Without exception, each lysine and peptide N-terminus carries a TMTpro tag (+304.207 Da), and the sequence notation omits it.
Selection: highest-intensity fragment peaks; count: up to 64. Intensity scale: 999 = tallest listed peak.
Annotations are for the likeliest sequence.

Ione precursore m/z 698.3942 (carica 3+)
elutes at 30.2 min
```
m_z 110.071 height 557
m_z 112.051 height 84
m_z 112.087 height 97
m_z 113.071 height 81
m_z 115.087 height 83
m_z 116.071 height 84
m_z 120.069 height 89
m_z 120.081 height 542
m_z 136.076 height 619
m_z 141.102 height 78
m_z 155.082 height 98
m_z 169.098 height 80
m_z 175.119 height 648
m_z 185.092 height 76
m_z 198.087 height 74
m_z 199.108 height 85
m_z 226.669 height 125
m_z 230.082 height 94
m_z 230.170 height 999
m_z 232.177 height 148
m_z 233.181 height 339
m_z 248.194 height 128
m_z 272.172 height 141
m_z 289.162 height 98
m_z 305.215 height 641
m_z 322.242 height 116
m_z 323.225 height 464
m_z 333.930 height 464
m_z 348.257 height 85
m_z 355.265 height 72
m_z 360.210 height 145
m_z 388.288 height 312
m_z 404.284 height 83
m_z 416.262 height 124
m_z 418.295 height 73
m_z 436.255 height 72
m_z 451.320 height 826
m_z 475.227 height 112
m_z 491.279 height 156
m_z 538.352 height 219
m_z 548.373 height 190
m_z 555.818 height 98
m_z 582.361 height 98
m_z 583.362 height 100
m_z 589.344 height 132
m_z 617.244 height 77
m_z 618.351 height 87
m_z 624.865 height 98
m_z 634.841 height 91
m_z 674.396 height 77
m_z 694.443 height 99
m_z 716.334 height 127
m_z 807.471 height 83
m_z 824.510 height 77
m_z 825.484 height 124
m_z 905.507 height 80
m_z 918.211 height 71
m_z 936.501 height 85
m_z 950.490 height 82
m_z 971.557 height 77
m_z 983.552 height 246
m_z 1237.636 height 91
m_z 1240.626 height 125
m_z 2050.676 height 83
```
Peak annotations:
305.22	whole tag
451.32	y1
538.35	y2
555.82	b4++
694.44	y4
807.47	y5-H2O
825.48	y5
983.55	y7
Interpretation: KEEN[Deamidated]GTMGVSK
Est. probability: 0.80
Alternatives: none

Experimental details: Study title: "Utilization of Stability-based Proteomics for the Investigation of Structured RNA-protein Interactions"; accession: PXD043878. The specimen is from Homo sapiens. Experimental condition: strain: LNCaP; material: nuclear lysate. Protein digestion was performed with trypsin. For these measurements the instrument was Orbitrap Exploris 480 and fragmentation was done by HCD.